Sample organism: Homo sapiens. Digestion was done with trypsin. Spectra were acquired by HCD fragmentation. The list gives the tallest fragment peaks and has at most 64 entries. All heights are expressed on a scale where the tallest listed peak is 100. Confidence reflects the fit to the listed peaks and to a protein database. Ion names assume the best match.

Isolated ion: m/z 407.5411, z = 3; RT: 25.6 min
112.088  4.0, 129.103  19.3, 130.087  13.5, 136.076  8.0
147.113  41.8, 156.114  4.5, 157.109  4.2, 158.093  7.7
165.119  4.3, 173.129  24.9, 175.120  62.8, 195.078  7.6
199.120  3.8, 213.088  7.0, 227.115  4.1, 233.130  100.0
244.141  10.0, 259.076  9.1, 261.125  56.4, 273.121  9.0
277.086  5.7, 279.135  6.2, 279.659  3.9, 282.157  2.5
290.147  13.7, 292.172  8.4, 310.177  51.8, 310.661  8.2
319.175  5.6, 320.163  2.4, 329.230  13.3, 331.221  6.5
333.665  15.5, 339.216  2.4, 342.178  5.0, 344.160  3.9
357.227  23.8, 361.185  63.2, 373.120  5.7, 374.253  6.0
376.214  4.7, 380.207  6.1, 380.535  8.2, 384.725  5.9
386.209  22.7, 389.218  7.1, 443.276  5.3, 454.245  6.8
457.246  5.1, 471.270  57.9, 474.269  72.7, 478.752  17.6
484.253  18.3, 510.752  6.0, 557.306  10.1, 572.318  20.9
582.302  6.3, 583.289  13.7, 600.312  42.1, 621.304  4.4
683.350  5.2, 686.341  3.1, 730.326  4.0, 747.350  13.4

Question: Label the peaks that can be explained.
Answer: 175.120: y1, 290.147: y2, 361.185: y3, 474.269: y4, 621.304: y5, 244.141: b2, 357.227: b3, 471.270: b4, 600.312: b5, 747.350: b6, 157.109: y1-H2O, 158.093: y1-NH3, 273.121: y2-NH3, 344.160: y3-NH3, 457.246: y4-NH3, 557.306: y5-CH4SO, 227.115: b2-NH3, 339.216: b3-H2O, 454.245: b4-NH3, 582.302: b5-H2O, 583.289: b5-NH3, 683.350: b6-CH4SO, 730.326: b6-NH3, 329.230: a3, 443.276: a4, 572.318: a5, 386.209: precursor-CH4SO(3+), 259.076: EM[+15.9949]-H2O internal, 277.086: EM[+15.9949] internal, 112.088: immonium R-NH3

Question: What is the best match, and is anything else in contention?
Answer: RSINEM[+15.9949]LADR [0.99]

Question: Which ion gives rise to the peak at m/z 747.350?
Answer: The peak at m/z 747.350 comes from b6, that is, the first 6 residues (RSINEM), charge 1+.

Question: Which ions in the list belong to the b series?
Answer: b2, b3, b4, b5 and b6.

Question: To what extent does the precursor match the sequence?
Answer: Error +2.9 ppm vs. calculated m/z 407.5399.

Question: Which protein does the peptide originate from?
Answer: Protein-arginine deiminase type-1 (PADI1, Q9ULC6), residues 525 to 534.